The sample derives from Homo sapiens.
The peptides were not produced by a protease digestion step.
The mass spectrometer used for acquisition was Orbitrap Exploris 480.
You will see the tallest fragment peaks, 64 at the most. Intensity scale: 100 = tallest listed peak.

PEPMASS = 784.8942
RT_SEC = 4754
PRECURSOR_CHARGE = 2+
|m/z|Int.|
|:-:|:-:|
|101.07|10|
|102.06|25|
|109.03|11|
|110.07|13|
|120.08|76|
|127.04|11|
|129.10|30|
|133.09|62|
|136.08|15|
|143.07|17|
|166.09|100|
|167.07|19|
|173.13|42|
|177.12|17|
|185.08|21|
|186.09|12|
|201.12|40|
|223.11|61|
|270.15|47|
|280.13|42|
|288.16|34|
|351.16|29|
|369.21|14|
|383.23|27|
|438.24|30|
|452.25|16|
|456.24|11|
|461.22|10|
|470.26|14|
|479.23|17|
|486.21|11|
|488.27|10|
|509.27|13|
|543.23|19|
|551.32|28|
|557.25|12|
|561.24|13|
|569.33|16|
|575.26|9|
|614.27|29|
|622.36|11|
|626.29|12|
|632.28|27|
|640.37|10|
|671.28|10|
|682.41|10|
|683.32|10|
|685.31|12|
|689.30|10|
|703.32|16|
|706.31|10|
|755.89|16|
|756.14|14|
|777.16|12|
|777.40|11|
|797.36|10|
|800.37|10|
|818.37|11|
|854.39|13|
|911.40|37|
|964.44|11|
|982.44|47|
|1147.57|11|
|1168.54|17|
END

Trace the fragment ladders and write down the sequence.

Precursor neutral mass is 1567.774 Da (m/z 784.8942, charge state 2+).

y-ion ladder, read starting at the C-terminus, from H2O plus a proton (19.018):
y1 166.09: +147.07 = F
y2 223.11: +57.02 = G
y3 280.13: +57.02 = G
y4 351.16: +71.03 = A
y 479.23: +128.07 = a gap that may be Q, or A + G (this step gives no order)
y 626.29: +147.06 = F
y 683.32: +57.03 = G
y 797.36: +114.04 = tentatively N, or G + G
y 854.39: +57.03 = G
y 911.40: +57.01 = G
y 982.44: +71.04 = A
y 1168.54: +186.10 = a gap that may be S + V (this step gives no order)
From the last y ion to the intact peptide (MH+): 400.24 = residues not identified by this step

Stepping through the b ions from the N-terminus, beginning from a proton (1.007):
b2 201.12: +200.11 = a gap that may be L/I + S, or T + V (this step gives no order)
b3 288.16: +87.04 = S
b5 488.27: +200.11 = a gap that may be L/I + S, or T + V (this step gives no order)
b 1147.57: +659.30 = residues not identified by this step

b 288.16 plus y 1168.54 differs from the neutral mass plus two protons by 113.09 = L/I
b 488.27 plus y 1168.54 differs from the neutral mass plus two protons by 87.02 = S
b 488.27 plus y 982.44 differs from the neutral mass plus two protons by 99.08 = V
b 1147.57 plus y 479.23 differs from the neutral mass plus two protons by 57.01 = G
b 1147.57 plus y 351.16 differs from the neutral mass plus two protons by 71.06 = A

Putting the steps together: (200.11 Da)SLSVAGG(114.04 Da)GFGAAGGF. This is not a full sequence. Leu and Ile weigh the same, so both are written L.

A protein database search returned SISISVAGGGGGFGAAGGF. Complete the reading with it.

200.11 = SI (calculated 200.116)
114.04 = GG (calculated 114.043)
Peptide mass: 1567.763 Da (calculated).

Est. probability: 99%
Peaks accounted for: imm F = 120.08, y1 = 166.09, a2 = 173.13, AGG internal = 186.09, b2 = 201.12, y2 = 223.11, b3-H2O = 270.15, y3 = 280.13, b3 = 288.16, y4 = 351.16, b4-H2O = 383.23, b5-H2O = 470.26, y6 = 479.23, b5 = 488.27, b6-H2O = 569.33, y7 = 626.29, b7-H2O = 640.37, y8 = 683.32, y10 = 797.36, y11 = 854.39, y12 = 911.40, y13 = 982.44, b14 = 1147.57, y15 = 1168.54